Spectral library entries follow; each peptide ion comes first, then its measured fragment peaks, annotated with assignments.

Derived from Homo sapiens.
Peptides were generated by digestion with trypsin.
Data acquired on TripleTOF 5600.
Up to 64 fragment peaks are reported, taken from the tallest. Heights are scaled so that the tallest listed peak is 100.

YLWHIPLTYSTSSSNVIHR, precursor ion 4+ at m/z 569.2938
86.098 33 imm L/I
136.077 100 imm Y
147.116 25
175.124 20
237.125 35
249.159 46 a(2)
251.158 26
258.103 23
277.163 25
312.181 63 y(2)
324.144 32 internal-WH
405.722 25 b(6)^2
425.259 65 y(3)
437.222 27
437.240 33
450.234 20 y(8)^2
469.294 22
500.766 22 y(9)^2
525.332 29
526.343 20
544.283 80 y(10)^2
550.305 23
571.312 30
571.815 33
572.279 22
572.306 23
582.878 25
600.289 81 b(4)
606.284 26
625.810 32 y(11)^2
634.328 22
638.375 67 y(5)
647.360 20
655.388 20
656.393 24
667.336 34 y(12)-H2O^2
676.338 42 y(12)^2
685.378 28 a(5)
705.340 26
713.366 83 b(5)
713.392 78
725.398 61 y(6)
748.427 20
782.416 21
808.430 20
810.430 20 b(6)
812.424 25 y(7)
812.463 42
836.448 20
852.403 20
899.437 50
899.472 58 y(8)
923.432 25
923.470 22
923.495 22
923.528 23 b(7)
983.525 20
1000.544 32
1006.518 20
1024.565 36 b(8)
1087.502 32
1250.613 20 y(11)
ID confidence: 0.99

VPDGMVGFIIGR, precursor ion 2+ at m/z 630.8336
86.097 99 imm L/I
101.073 18
102.056 18
120.082 55 imm F
169.136 33 a(2)
175.121 16 y(1)
185.085 20
197.130 27 b(2)
199.181 21
201.129 40
213.087 33
227.176 24
233.170 21
244.091 21
254.151 22
260.196 15
270.102 24
310.212 15
325.146 25
373.159 22
401.153 24 internal-PDGM
407.270 22
424.215 15
429.211 22
469.305 18
495.296 28
500.226 27 b(5)
571.275 22
581.307 86 y(11)^2
588.196 21
605.373 28 y(5)
628.284 27
659.307 19
662.394 80 y(6)
662.421 25
663.365 21
689.316 35
702.818 15
706.374 18
739.378 17
741.334 27
761.463 100 y(7)
773.422 44
793.456 30
817.389 16
819.442 18
892.513 28 y(8)
909.429 22
917.445 16
927.492 19
949.539 65 y(9)
950.506 32
981.505 16
989.567 24
990.553 21
1000.500 26
1064.517 22
1064.566 43 y(10)
1064.599 21
1065.542 24
1161.621 27 y(11)
1162.590 17
ID confidence: 0.99